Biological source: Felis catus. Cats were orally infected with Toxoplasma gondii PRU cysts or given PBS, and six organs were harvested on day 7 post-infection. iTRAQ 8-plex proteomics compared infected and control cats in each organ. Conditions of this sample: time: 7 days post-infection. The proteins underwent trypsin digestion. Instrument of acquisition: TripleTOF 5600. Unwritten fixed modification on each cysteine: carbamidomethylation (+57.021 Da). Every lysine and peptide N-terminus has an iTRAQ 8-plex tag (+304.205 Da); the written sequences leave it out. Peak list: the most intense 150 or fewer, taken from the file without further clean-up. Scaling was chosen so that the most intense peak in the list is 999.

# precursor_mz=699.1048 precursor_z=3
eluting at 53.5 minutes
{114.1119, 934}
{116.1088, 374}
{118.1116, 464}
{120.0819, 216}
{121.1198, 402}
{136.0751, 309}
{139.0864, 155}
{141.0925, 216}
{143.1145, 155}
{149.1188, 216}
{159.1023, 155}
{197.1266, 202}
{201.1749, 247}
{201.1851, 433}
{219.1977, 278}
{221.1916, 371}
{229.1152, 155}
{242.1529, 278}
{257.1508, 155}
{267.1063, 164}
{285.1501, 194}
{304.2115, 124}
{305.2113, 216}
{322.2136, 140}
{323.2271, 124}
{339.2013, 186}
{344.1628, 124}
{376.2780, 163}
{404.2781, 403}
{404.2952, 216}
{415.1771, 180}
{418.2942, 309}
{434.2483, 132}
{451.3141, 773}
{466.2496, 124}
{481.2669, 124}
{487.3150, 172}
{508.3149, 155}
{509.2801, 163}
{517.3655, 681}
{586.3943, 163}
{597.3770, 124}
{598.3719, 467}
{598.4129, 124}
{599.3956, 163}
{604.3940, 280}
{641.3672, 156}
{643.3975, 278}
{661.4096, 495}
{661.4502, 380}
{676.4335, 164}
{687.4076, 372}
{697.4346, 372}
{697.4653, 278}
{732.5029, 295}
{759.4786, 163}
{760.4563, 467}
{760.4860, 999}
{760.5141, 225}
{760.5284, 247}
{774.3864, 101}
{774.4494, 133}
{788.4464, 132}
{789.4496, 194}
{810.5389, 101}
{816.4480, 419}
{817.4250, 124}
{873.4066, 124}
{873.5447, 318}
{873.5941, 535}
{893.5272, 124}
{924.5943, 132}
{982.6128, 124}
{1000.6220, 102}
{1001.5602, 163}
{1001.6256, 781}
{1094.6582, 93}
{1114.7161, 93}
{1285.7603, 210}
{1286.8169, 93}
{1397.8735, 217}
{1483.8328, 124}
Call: VISGVLQLGNIVFK
ID confidence: confident
Mods: only the fixed ones; Elemental formula: C84[13C]14H167N23[15N]2O24; Explained intensity: 39%; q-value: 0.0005; Measured neutral mass: 2094.293 Da
Interpreted peaks:
114.1119,reporter ion
116.1088,reporter ion
118.1116,reporter ion
121.1198,reporter ion
305.2113,tag ion
376.2780,a1
404.2781,b1
451.3141,y1
517.3655,b2
586.3943,b3-H2O
604.3940,b3
643.3975,b4-H2O
661.4096,b4
697.4653,y3
760.4860,b5
810.5389,y4
924.5943,y5
1001.6256,b7
1114.7161,b8
1285.7603,b10